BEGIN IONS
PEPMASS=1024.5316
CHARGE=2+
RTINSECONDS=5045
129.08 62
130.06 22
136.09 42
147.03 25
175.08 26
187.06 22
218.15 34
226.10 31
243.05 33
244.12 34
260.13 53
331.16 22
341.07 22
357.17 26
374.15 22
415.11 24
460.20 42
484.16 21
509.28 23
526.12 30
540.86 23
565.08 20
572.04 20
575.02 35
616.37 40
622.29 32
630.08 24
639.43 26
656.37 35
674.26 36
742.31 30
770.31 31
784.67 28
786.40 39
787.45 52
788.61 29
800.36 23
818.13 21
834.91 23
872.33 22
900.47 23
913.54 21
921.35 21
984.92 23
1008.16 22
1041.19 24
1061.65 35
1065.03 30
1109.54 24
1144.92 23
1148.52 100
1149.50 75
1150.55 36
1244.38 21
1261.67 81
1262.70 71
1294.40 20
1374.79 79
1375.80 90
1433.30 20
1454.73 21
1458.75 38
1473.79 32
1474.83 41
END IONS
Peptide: MQNSNVLISGMSGLGVEIAK (prob. 0.99)
Mods: none; Monoisotopic mass: 2047.0442 Da; Error: +2.2 ppm; Explained intensity: 52%; Residues whose order the peaks leave open: M1-Q2, S4-N5, G10-S12, G13-L14, G15-V16
Marked peaks: 1148.52 is y12 | 1261.67 is y13 | 1374.79 is y14 | 1149.50 is y12 isotope | 1262.70 is y13 isotope | 129.08 is y1-H2O | 260.13 is b2 | 787.45 is b7 | 460.20 is y4 | 616.37 is y6 | 786.40 is y8 | 674.26 is b6 | 656.37 is b6-H2O | 575.02 is y12^2 or b5 | 1061.65 is y11 | 218.15 is y2 | 243.05 is b2-NH3 | 1473.79 is y15 | 770.31 is b7-NH3 | 788.61 is b7 isotope | 357.17 is b3-NH3 | 147.03 is y1 | 900.47 is b8 | 872.33 is a8 | 374.15 is b3 | 331.16 is y3

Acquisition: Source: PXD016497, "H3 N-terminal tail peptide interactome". The sample originates from Xenopus laevis. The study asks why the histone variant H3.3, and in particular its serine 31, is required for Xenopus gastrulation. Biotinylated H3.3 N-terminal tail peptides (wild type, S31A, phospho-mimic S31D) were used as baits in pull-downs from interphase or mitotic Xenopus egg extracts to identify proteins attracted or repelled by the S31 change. Conditions of this sample: material: egg extract; extract: biotinylated H3.3 N-terminal tail peptide pull-down, streptavidin beads. Proteins were subjected to digestion with trypsin. Spectra from Orbitrap Fusion, fragmentation method HCD. Fragments were measured at unit resolution, so match them within 0.5 m/z.